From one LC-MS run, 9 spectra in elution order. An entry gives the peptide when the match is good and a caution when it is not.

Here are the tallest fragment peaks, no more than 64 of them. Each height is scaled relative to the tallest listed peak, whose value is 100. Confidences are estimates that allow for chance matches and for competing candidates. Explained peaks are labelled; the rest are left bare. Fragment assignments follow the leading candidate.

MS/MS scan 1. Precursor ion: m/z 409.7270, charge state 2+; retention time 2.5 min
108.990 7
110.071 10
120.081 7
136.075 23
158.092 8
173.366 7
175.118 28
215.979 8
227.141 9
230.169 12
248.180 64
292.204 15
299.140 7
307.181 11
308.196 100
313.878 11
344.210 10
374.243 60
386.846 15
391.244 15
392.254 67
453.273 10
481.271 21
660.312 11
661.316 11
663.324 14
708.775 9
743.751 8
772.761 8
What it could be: unassigned

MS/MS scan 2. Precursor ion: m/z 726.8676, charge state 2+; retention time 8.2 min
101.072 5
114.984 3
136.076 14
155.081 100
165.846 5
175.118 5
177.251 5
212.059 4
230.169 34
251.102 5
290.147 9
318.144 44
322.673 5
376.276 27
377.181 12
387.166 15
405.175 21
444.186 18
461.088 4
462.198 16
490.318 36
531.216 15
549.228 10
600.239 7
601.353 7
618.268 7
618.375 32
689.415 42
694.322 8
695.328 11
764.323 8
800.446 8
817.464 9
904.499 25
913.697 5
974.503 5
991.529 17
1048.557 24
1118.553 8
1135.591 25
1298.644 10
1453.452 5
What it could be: none found

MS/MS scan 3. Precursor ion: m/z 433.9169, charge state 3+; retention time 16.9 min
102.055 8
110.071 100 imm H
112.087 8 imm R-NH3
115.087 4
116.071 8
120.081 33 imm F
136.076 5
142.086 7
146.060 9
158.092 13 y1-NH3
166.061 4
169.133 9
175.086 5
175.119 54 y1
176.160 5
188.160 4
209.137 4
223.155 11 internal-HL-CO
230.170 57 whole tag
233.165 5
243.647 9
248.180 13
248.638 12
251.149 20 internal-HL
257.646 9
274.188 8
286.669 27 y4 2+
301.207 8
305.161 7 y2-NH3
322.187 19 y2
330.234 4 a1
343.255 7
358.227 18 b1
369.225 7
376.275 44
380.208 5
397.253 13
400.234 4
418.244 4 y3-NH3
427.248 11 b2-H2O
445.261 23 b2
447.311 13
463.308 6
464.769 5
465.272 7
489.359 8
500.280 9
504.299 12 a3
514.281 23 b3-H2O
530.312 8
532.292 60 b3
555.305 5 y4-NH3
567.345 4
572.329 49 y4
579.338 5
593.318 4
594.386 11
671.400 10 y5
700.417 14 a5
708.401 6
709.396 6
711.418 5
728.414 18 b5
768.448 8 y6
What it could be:
  [TMT6plex]-QSSPVHLFR, firm, 98%
PTMs: a TMT 6/10/11-plex tag on the N-terminus
Error: -0.7 ppm

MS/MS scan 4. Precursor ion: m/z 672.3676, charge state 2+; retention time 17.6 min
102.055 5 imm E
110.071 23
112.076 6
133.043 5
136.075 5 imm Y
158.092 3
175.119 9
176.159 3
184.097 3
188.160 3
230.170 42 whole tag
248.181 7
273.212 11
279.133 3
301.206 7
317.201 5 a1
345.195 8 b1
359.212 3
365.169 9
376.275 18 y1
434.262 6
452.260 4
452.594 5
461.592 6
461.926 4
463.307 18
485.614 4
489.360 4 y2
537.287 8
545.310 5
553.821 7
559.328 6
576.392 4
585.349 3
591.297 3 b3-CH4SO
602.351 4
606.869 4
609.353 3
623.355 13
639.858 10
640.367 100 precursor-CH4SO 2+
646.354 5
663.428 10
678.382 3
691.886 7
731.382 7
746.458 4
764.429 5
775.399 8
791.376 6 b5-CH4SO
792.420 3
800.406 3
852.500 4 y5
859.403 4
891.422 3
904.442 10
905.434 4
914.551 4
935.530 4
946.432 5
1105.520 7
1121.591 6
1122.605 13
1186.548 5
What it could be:
  [TMT6plex]-DM[Oxidation]YAELK[TMT6plex], speculative, 30%
  [TMT6plex]-DM[Oxidation]FTDLK[TMT6plex], speculative, 25%
  other, tentative, 45%
More than one peptide fits the precursor and some of the fragments.

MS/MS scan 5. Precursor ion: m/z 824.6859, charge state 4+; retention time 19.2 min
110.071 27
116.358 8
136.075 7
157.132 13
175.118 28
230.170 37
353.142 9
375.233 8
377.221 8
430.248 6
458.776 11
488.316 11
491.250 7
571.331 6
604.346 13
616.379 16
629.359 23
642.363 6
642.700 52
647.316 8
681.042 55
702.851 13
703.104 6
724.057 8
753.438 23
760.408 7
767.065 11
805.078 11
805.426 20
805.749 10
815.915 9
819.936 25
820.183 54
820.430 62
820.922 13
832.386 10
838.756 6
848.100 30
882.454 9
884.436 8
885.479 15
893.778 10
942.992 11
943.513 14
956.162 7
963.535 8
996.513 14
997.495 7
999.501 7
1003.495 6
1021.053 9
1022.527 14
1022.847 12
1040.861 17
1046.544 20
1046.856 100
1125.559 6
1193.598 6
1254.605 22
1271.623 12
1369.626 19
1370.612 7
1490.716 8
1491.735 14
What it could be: unidentified

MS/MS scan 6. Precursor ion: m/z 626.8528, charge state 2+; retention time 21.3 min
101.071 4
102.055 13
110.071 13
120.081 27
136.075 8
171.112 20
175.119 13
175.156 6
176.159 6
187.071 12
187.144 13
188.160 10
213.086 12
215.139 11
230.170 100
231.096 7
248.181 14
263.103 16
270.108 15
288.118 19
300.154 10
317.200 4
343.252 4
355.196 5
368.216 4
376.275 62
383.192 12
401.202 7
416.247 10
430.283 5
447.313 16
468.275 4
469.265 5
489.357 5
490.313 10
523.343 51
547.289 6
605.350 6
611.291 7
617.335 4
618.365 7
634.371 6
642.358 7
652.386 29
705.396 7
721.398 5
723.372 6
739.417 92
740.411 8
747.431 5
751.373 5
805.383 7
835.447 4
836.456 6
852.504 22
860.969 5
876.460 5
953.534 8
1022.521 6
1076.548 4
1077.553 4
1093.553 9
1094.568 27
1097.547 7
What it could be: unknown

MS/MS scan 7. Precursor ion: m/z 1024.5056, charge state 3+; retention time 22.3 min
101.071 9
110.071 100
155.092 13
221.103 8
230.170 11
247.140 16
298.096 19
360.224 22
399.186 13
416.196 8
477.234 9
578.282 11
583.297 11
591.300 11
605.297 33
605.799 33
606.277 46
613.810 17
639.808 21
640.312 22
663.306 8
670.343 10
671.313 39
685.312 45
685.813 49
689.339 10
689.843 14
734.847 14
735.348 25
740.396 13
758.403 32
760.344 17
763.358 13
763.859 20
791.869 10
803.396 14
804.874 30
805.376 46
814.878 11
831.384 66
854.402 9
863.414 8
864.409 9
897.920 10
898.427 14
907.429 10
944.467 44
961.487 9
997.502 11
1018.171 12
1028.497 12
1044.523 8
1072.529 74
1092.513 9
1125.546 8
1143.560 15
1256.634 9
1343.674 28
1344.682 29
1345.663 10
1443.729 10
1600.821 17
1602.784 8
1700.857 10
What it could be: unassigned

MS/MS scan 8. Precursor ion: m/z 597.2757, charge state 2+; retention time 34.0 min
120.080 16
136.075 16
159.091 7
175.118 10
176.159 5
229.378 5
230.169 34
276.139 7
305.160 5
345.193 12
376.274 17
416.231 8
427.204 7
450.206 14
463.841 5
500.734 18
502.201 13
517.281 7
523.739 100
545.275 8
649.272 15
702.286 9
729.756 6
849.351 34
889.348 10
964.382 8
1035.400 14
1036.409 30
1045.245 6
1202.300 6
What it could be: not identified

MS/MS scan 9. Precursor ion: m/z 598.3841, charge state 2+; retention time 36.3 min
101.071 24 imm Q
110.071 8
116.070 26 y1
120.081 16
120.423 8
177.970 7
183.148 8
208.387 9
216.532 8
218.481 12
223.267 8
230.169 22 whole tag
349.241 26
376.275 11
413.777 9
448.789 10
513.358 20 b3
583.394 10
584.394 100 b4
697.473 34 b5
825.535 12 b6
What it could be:
  [TMT6plex]-IVAAIQAALP, good, 90%
PTMs: a TMT 6/10/11-plex tag on the N-terminus
Error: -0.2 ppm

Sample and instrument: The sample was obtained from Gallus gallus. Proteins were digested with trypsin. Fragmentation was carried out by HCD, with Q Exactive Plus as the instrument.